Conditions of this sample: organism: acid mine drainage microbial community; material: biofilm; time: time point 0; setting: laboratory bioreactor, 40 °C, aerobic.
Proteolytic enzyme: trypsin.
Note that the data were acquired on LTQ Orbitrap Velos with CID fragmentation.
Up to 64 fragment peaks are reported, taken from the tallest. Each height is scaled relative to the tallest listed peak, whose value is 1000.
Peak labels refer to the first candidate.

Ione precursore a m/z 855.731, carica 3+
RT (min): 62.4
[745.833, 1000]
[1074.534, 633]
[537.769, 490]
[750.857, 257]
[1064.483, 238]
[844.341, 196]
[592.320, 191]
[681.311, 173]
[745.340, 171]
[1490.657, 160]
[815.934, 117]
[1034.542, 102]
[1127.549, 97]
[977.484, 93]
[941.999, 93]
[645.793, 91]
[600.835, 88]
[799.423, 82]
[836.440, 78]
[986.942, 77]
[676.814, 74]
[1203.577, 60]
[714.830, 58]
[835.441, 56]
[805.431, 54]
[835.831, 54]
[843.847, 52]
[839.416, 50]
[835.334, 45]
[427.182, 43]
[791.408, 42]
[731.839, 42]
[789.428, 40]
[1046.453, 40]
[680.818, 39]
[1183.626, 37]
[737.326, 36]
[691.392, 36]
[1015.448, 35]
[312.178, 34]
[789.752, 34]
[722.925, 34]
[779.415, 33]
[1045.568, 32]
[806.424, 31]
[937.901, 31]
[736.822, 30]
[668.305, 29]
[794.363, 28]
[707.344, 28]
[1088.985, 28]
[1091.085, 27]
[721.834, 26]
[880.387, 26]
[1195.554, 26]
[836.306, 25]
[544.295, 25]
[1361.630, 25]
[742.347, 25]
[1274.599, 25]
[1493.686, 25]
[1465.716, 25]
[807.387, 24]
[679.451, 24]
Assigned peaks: y10 (1074.534), y10++ (537.769), y5 (592.320), y9 (977.484), y11 (1203.577), y7 (805.431), b13-H2O++ (737.326), y6 (691.392), b17++ (937.901), y12 (1274.599)
ID: SVEM[+15.9949]HHESLPQAEPGDNVGFNVR (high, 85%)
PTMs: oxidation on M4
Chemical formula: C108H165N33O38S
Intensity explained: 27%
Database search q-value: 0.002
Residues the ladder does not order: S1-Q11, G15-D16, G19-R23